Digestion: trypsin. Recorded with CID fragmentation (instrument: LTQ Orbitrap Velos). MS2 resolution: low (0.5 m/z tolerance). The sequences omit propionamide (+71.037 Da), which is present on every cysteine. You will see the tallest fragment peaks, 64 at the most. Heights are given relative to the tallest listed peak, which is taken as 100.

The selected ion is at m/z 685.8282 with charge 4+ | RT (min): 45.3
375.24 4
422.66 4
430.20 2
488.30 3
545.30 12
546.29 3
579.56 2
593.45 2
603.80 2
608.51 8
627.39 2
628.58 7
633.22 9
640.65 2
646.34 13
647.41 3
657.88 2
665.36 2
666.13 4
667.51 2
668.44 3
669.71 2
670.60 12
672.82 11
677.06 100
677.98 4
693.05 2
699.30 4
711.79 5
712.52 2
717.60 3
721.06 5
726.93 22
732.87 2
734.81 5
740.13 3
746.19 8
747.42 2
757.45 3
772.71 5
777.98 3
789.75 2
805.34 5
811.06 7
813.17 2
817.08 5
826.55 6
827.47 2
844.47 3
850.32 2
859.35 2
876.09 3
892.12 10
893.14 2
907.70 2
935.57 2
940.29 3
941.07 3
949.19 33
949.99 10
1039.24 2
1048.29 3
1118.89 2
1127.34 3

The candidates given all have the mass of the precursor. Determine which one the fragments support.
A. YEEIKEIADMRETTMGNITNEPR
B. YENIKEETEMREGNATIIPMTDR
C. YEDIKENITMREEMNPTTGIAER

C. b and y ions matched to peaks: 10 for A, 7 for B and 22 for C.

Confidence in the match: 99%
Identified fragments: 375.24 = y3, 488.30 = y4, 545.30 = y5, 546.29 = y5 M+1, 633.22 = b15+++, 646.34 = y6, 647.41 = y6 M+1, 726.93 = b18-H2O+++, 844.47 = y8, 892.12 = b14++, 949.19 = b15++